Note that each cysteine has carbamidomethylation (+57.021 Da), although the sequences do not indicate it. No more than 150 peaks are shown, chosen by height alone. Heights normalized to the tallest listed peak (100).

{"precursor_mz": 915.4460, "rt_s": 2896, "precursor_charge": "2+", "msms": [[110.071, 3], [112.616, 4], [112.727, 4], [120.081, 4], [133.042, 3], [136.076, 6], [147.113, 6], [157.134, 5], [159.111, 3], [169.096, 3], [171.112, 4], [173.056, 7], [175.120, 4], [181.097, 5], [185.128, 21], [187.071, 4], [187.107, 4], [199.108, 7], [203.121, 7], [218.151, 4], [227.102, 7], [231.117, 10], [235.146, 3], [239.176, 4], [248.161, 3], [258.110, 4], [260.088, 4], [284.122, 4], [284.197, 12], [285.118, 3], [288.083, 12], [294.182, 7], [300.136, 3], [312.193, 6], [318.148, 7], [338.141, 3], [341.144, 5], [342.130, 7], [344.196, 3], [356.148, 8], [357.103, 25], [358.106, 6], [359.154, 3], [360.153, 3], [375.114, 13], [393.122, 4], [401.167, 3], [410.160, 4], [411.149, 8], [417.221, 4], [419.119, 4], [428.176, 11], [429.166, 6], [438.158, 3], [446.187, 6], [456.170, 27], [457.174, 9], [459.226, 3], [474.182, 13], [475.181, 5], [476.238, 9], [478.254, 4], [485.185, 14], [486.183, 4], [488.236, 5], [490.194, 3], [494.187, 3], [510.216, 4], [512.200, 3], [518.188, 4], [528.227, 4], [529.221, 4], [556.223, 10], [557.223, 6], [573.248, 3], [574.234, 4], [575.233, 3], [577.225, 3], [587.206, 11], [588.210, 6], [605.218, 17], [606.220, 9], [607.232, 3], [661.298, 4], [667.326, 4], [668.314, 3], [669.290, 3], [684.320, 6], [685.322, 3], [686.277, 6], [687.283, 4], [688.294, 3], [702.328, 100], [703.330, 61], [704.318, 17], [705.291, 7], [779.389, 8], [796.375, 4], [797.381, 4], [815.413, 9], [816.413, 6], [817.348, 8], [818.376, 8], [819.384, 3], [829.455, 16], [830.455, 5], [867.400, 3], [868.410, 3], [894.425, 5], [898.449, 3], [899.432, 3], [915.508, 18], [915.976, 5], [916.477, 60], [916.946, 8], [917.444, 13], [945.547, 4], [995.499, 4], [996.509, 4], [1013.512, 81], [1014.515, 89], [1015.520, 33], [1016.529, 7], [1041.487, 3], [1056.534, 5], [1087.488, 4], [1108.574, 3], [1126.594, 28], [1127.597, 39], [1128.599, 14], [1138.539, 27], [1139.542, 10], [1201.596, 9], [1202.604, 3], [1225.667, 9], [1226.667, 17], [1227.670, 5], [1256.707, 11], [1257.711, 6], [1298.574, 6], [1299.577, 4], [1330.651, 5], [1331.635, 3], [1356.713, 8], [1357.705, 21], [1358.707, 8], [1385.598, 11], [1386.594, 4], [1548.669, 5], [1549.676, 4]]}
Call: N(+0.98)GDSVMVLPTIPEEEAK - very strong
Molecular formula: C78H128N18O30S; Monoisotopic mass: 1828.8764 Da; Matched intensity: 51%; Bonds covered: 12 of 16; Species: Bos taurus; Observed mass: 1828.877 Da; Residues the ladder does not order: N1-G2, P9-T10, P12-E13
Fragment annotation:
- 147.113: y1
- 218.151: y2
- 476.238: y4
- 702.328: y6
- 815.413: y7
- 1013.512: y9
- 1126.594: y10
- 1225.667: y11
- 1356.713: y12
- 173.056: b2
- 288.083: b3
- 375.114: b4
- 474.182: b5
- 605.218: b6
- 684.320: y6-H2O
- 898.449: y8-H2O
- 899.432: y8-NH3
- 995.499: y9-H2O
- 1108.574: y10-H2O
- 357.103: b4-H2O
- 456.170: b5-H2O
- 587.206: b6-H2O
- 686.277: b7-H2O
- 260.088: a3
- 446.187: a5
- 577.225: a6
- 294.182: int(LPT-H2O)
- 300.136: int(SVM-H2O)
- 312.193: int(LPT)
- 318.148: int(SVM)
- 356.148: int(PEE)
- 359.154: int(GDSV)
- 485.185: int(PEEE)
- 556.223: int(PEEEA)
- 667.326: int(PTIPEE)
- 358.106: b4-H2O M+1
- 457.174: b5-H2O M+1
- 475.181: b5 M+1
- 557.223: int(PEEEA) M+1
- 588.210: b6-H2O M+1
- 606.220: b6 M+1
- 685.322: y6-H2O M+1
- 687.283: b7-H2O M+1
- 703.330: y6 M+1
- 816.413: y7 M+1
- 996.509: y9-H2O M+1
- 1014.515: y9 M+1
- 1015.520: y9 M+2
- 1016.529: y9 M+3

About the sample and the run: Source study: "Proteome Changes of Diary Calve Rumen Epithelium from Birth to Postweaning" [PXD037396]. The specimen is from Bos taurus. The study follows how the rumen epithelium of dairy calves changes in protein make-up from birth to after weaning. Male Holstein calves were sampled at day 0, 30, 60 and 90 of age, five per age. Their rumen epithelium was profiled by label-free shotgun proteomics. Recorded for this sample: strain: Holstein; material: rumen epithelium. Digestion: trypsin. Mass spectrometer Q Exactive HF, fragmentation HCD.